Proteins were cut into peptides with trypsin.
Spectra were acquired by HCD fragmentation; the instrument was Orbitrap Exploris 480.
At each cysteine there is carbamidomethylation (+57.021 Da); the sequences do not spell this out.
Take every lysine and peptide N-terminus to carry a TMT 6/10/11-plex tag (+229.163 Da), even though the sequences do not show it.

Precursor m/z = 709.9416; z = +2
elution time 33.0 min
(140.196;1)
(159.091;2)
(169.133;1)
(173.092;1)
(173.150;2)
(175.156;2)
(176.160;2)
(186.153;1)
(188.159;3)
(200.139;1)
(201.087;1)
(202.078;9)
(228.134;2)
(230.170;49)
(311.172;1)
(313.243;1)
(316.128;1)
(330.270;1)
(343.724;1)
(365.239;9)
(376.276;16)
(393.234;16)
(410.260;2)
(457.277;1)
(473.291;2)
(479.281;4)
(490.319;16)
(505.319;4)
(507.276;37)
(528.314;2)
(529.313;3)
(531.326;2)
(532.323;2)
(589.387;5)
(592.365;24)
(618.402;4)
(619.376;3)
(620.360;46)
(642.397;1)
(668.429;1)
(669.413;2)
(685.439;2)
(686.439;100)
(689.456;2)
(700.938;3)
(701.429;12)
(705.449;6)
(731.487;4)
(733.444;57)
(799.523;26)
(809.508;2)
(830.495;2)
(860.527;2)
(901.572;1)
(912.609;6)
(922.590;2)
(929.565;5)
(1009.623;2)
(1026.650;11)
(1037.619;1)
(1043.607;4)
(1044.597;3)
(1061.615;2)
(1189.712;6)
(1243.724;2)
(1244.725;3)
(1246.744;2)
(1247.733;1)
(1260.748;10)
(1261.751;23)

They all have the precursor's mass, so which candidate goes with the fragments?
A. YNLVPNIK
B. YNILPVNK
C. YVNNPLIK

Best fit: B
Count of matched b and y ions: 8 for A, 15 for B and 4 for C.

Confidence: 0.99
Peak assignments:
376.276: y1
490.319: y2
589.387: y3
686.439: y4
343.724: y4^2+
799.523: y5
912.609: y6
1026.650: y7
393.234: b1
507.276: b2
620.360: b3
733.444: b4
830.495: b5
929.565: b6
1043.607: b7
473.291: y2-NH3
668.429: y4-H2O
669.413: y4-NH3
1009.623: y7-NH3
505.319: y7-NH3^2+
365.239: a1
479.281: a2
592.365: a3
705.449: a4
901.572: a6
700.938: p-H2O^2+
701.429: p-NH3^2+
200.139: int. NI-CO
228.134: int. NI
311.172: int. PVN
230.170: whole tag